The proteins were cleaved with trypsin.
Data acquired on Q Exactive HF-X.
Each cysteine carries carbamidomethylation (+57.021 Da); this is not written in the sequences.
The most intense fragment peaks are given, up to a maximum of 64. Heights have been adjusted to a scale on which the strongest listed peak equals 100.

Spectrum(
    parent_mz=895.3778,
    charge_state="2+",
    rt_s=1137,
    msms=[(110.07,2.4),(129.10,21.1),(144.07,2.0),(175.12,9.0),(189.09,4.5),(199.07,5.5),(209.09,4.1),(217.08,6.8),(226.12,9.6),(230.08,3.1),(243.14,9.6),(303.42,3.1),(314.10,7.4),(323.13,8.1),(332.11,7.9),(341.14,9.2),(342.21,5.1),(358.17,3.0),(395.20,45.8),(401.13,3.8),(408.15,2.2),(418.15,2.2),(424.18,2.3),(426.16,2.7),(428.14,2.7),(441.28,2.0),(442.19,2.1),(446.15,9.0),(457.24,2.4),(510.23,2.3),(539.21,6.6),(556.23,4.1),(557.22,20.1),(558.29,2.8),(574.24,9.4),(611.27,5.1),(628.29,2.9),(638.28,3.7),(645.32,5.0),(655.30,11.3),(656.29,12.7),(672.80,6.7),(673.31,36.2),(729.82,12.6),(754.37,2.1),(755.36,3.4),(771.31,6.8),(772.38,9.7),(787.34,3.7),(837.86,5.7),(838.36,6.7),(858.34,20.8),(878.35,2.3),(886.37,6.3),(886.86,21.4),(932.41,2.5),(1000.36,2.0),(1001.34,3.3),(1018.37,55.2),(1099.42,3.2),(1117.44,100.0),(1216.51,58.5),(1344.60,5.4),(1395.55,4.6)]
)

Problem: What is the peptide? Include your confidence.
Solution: DTDNKVVCSCTDGYR (prob. 99%)

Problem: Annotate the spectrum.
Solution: y1+ 175.12; a2+ 189.09; b2-H2O+ 199.07; b2+ 217.08; internal-DN 230.08; internal-NK 243.14; b3-H2O+ 314.10; b3+ 332.11; internal-NKV 342.21; internal-DNK 358.17; y3+ 395.20; a4+ 418.15; b4-H2O+ 428.14; internal-NKVV 441.28; b4+ 446.15; internal-DNKV 457.24; y4+ 510.23; b5-H2O+ 556.23; b5-NH3+ 557.22; b5+ 574.24; y5+ 611.27; a6+ 645.32; b6-H2O+ 655.30; b6-NH3+ 656.29; y11++ 672.80; b6+ 673.31; y12++ 729.82; b7-H2O+ 754.37; b7-NH3+ 755.36; y6+ 771.31; b7+ 772.38; y13++ 787.34; y14++ 837.86; y14++ 13C 838.36; y7+ 858.34; parent-H2O++ 886.37; parent-NH3++ 886.86; b8+ 932.41; y8-H2O+ 1000.36; y8-NH3+ 1001.34; y8+ 1018.37; y9-H2O+ 1099.42; y9+ 1117.44; y10+ 1216.51; y11+ 1344.60; b12+ 1395.55

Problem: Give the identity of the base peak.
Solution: The signal at m/z 1117.44 corresponds to y9+, namely the last 9 residues (VCSCTDGYR), charge 1+.

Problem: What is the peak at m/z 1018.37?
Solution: mz=1018.37; ion=y8+; description=the last 8 residues (CSCTDGYR), charge 1+